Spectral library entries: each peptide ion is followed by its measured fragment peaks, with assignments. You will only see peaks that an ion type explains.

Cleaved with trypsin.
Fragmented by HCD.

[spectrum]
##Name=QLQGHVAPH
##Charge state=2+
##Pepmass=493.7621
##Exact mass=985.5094
Mass & height & ion \\
86.10 & 23 & L/I immonium \\
101.07 & 12 & a1 \\
110.07 & 39 & H immonium \\
156.07 & 71 & y1 \\
214.15 & 43 & a2 \\
224.14 & 14 & b2-H2O \\
235.12 & 39 & y2-H2O \\
242.15 & 25 & b2 \\
253.13 & 100 & y2 \\
309.16 & 12 & y6(2+) \\
324.16 & 35 & y3 \\
352.19 & 11 & b3-H2O \\
353.18 & 12 & b3-NH3 \\
423.23 & 14 & y4 \\
484.75 & 59 & parent-H2O(2+) \\
485.25 & 83 & parent-NH3(2+) \\
546.27 & 13 & b5-H2O \\
547.26 & 27 & b5-NH3 \\
617.31 & 28 & y6 \\
645.34 & 15 & b6-H2O \\
646.32 & 26 & b6-NH3 \\
716.37 & 30 & b7-H2O \\
717.36 & 47 & b7-NH3 \\
728.34 & 14 & y7-NH3 \\
745.36 & 17 & y7 \\
Reliability: 0.99